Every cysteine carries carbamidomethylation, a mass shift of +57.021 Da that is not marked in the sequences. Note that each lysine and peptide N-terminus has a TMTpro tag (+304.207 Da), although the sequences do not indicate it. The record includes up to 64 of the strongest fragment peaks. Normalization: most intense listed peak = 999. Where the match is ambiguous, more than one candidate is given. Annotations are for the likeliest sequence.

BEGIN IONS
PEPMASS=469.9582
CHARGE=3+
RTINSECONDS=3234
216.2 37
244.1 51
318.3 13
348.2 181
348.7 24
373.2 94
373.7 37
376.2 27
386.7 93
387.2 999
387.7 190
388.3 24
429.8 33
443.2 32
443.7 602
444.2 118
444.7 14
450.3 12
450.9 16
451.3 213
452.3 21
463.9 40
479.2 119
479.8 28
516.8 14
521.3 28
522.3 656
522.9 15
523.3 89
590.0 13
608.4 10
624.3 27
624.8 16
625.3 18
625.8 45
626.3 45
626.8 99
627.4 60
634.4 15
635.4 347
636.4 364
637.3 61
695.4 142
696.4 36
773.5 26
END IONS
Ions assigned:
348.2: a1
376.2: b1
386.7: y4^2+
443.7: b5^2+
451.3: y1
452.3: y1 iso1
479.2: b6^2+
522.3: y2
635.4: y3
636.4: b3
637.3: b3 iso1
773.5: b4
Call: APYHLAK - confident
Modified residues: only the fixed ones | Molecular formula: C54[13C]14H108N12[15N]4O15 | Monoisotopic mass: 1406.8531 Da | Precursor error: -0.2 ppm | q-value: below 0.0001 | Source protein: Putative carboxypeptidase (KY5_7109, A0A291QKS6) | Protein positions: 413-419 | Species: Streptomyces formicae | Observed mass: 1406.853 Da | Order not shown by the fragments: P2-Y3

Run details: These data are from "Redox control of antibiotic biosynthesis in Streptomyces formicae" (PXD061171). The sample under study is from Streptomyces formicae. Conditions of this sample: material: whole-cell biomass; medium: SFM agar; time: 5 days growth. Proteins were subjected to digestion with trypsin. Setup: Orbitrap Eclipse, CID. Low-resolution MS/MS; allow 0.5 m/z on fragment masses.